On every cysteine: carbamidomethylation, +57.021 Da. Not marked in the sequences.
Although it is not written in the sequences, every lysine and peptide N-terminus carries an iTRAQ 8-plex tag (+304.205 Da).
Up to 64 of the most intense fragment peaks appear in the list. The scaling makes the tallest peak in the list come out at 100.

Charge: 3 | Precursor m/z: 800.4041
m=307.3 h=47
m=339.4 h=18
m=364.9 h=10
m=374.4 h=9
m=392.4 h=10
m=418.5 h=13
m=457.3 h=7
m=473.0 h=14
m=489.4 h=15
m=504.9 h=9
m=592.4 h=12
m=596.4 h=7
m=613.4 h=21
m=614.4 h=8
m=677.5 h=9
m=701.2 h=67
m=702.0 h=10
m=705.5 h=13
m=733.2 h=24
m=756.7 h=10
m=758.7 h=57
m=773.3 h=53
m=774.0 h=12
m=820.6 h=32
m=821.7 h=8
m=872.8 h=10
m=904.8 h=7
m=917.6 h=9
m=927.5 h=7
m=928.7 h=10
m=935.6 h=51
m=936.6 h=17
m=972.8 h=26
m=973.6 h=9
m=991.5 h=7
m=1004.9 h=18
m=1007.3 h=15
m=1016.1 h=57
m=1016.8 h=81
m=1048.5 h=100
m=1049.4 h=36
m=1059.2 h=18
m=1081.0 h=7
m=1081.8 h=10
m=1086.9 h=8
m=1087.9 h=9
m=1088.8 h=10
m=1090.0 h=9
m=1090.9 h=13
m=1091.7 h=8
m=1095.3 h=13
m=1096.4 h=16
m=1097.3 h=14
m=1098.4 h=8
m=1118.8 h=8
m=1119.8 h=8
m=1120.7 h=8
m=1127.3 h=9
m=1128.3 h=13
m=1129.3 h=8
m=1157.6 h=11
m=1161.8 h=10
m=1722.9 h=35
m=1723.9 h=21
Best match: SSLLDDLLTESEDM[Oxidation]AQRR 0.99
Monoisotopic mass: 2398.1953 Da
Error: -2.0 ppm
Explained intensity: 35%
Protein: Dynamin-1-like protein (Dnm1l, O35303)
Neutral mass: 2398.190 Da
Residues whose order the peaks leave open: S2-L3, T9-E10, S11-D13, M14-R18
Fragment ions:
m=307.3 h=47 (unknown)
m=339.4 h=18 (y5^2)
m=364.9 h=10 (unknown)
m=374.4 h=9 (unknown)
m=392.4 h=10 (b1)
m=418.5 h=13 (unknown)
m=457.3 h=7 (unknown)
m=473.0 h=14 (unknown)
m=489.4 h=15 (unknown)
m=504.9 h=9 (y8^2)
m=592.4 h=12 (b3)
m=596.4 h=7 (unknown)
m=613.4 h=21 (unknown)
m=614.4 h=8 (unknown)
m=677.5 h=9 (y5)
m=701.2 h=67 (unknown)
m=702.0 h=10 (unknown)
m=705.5 h=13 (b4)
m=733.2 h=24 (y12^2)
m=756.7 h=10 (unknown)
m=758.7 h=57 (unknown)
m=773.3 h=53 (unknown)
m=774.0 h=12 (unknown)
m=820.6 h=32 (b5)
m=821.7 h=8 (b5 M+1)
m=872.8 h=10 (unknown)
m=904.8 h=7 (y15^2)
m=917.6 h=9 (b6-H2O)
m=927.5 h=7 (unknown)
m=928.7 h=10 (unknown)
m=935.6 h=51 (b6 or b14^2)
m=936.6 h=17 (unknown)
m=972.8 h=26 (unknown)
m=973.6 h=9 (unknown)
m=991.5 h=7 (y8-NH3)
m=1004.9 h=18 (y17^2)
m=1007.3 h=15 (unknown)
m=1016.1 h=57 (unknown)
m=1016.8 h=81 (unknown)
m=1048.5 h=100 (b7)
m=1049.4 h=36 (b7 M+1)
m=1059.2 h=18 (unknown)
m=1081.0 h=7 (unknown)
m=1081.8 h=10 (unknown)
m=1086.9 h=8 (unknown)
m=1087.9 h=9 (unknown)
m=1088.8 h=10 (unknown)
m=1090.0 h=9 (unknown)
m=1090.9 h=13 (unknown)
m=1091.7 h=8 (unknown)
m=1095.3 h=13 (unknown)
m=1096.4 h=16 (unknown)
m=1097.3 h=14 (unknown)
m=1098.4 h=8 (unknown)
m=1118.8 h=8 (unknown)
m=1119.8 h=8 (unknown)
m=1120.7 h=8 (y9-NH3)
m=1127.3 h=9 (unknown)
m=1128.3 h=13 (unknown)
m=1129.3 h=8 (unknown)
m=1157.6 h=11 (unknown)
m=1161.8 h=10 (b8)
m=1722.9 h=35 (b13)
m=1723.9 h=21 (b13 M+1)

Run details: Organism of origin: Rattus rattus. Sample details: material: INS-1E insulinoma cells; strain: INS-1E. The digestion used trypsin. Instrument = LTQ Orbitrap Velos; fragmentation = CID. The fragment scans are low resolution (about ±0.5 m/z).